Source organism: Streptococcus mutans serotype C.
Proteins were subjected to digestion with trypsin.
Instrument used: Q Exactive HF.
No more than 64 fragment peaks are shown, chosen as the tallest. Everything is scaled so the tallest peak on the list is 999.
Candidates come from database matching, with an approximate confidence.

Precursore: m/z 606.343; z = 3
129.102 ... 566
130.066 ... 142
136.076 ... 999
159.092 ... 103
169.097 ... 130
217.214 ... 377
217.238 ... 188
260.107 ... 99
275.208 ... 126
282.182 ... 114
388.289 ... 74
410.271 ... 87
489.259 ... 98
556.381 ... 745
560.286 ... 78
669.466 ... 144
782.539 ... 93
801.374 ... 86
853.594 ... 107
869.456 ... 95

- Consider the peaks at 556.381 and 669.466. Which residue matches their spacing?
  The difference is 113.085, which corresponds to leucine or isoleucine (L/I), residue mass 113.084.

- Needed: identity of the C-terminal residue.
  Lysine, symbol K.

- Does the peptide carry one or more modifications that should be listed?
  The answer is no.

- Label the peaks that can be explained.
  imm Y (136.076), y5 (556.381), y1-H2O (129.102), y6 (669.466), int(PA) (169.097), y2 (275.208), int(IPA) (282.182), y8 (853.594), imm W (159.092), b2 (260.107), y7 (782.539), b7 (801.374), y3 (388.289)

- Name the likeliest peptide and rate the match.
  MQNLGWAYALIPAIKK
Estimated probability: 99%